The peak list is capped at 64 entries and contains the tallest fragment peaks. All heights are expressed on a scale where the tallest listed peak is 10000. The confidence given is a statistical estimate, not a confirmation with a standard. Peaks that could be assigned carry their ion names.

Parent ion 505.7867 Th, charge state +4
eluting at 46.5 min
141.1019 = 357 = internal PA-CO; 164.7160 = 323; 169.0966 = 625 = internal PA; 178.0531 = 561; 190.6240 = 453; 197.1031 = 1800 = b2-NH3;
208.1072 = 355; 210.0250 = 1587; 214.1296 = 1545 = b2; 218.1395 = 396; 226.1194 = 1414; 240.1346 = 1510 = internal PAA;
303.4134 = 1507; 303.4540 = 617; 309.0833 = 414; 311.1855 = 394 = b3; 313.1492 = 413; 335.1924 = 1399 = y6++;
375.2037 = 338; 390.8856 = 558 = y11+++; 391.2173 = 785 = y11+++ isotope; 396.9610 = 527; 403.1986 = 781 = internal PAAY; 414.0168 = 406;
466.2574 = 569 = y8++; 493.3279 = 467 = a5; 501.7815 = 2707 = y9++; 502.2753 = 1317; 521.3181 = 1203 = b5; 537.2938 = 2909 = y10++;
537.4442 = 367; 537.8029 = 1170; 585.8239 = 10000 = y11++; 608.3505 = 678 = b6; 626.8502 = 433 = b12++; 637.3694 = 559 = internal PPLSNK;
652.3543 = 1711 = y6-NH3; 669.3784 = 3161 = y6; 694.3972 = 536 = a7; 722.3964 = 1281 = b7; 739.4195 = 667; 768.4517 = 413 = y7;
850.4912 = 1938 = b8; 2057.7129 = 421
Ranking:
* GRPPLSNKPAAYVPSGRPR | 99%
Modified residues: none; Calculated monoisotopic mass: 2019.1126 Da; Precursor mass error: +2.5 ppm; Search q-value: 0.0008; Protein match: Chromosomal protein D1 (Dvir\GJ10103, B4M554); Location: 219-237; Residues whose order the peaks leave open: G1-R2, P4-L5, P14-R19

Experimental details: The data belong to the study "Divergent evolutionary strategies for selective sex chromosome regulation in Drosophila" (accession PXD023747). Sample source (organism): Drosophila virilis. Conditions of this sample: treatment: FLAG pull-down of MSL2vir-FLAG; extract: anti-FLAG affinity purification, on-bead tryptic digest. Peptides were produced with trypsin as the protease. These are HCD spectra acquired on Q Exactive HF.